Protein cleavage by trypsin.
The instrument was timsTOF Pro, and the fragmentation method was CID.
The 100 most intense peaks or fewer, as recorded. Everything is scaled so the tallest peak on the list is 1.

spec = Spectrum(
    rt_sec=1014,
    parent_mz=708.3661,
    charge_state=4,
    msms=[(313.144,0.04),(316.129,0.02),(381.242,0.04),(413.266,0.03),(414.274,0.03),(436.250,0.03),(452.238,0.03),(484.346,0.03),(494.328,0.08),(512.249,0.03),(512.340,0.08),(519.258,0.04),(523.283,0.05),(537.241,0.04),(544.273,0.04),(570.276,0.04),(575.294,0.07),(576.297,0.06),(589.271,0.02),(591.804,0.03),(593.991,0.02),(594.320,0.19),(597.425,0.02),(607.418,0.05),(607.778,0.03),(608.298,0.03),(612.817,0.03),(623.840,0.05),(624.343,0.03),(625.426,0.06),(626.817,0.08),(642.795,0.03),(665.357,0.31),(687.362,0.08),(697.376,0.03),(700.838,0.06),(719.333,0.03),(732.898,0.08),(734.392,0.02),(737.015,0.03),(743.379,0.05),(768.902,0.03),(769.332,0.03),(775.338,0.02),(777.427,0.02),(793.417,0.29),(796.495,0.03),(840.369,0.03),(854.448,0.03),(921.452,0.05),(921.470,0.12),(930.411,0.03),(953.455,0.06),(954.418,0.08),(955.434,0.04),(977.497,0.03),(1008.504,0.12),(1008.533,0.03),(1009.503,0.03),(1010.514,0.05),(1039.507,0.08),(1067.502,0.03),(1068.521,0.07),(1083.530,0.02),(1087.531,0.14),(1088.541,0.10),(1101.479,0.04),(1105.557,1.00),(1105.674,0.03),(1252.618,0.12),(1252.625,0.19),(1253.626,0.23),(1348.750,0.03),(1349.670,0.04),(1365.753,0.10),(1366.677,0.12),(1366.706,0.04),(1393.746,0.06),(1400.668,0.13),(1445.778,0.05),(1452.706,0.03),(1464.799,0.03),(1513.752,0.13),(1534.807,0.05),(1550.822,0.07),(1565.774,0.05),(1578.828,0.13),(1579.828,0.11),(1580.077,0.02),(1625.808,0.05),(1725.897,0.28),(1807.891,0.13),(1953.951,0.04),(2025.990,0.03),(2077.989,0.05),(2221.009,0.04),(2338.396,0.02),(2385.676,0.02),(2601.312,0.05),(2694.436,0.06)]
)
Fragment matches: 436.250 -> y4, 523.283 -> y5 +S, 594.320 -> y6 +A, 665.357 -> y7 +A, 793.417 -> y8 +Q, 921.470 -> y9 +Q, 1008.504 -> y10 +S, 1105.557 -> y11 +P, 1252.625 -> y12 +F, 626.817 -> y12 2+, 1366.677 -> y13 +N, 512.340 -> b5, 625.426 -> b6 +L, 796.495 -> b8 +GN, 623.840 -> b13 2+, 1393.746 -> b14 +F, 697.376 -> b14 2+, 1464.799 -> b15 +A, 732.898 -> b15 2+, 1578.828 -> b16 +N, 1725.897 -> b17 +F, 452.238 -> y9-H2O 2+, 1087.531 -> y11-H2O, 544.273 -> y11-H2O 2+, 494.328 -> b5-H2O, 607.418 -> b6-H2O, 854.448 -> b17-H2O 2+, 1010.514 -> b20-H2O 2+, 484.346 -> a5, 597.425 -> a6, 1365.753 -> a14, 624.343 -> b13 2+ isotope, 1009.503 -> y10 isotope, 1088.541 -> y11-H2O isotope, 1253.626 -> y12 isotope, 1579.828 -> b16 isotope
Suggested sequence: VLLSVLGNHQGAGFANFPSQQAASAFAK, 99%
Formula: C128H196N36O37; Precursor mass error: -7.4 ppm; Share of listed intensity explained: 61%; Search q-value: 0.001; Measured neutral mass: 2829.435 Da; Order not shown by the fragments: V1-V5, G7-N8, H9-G13, A25-K28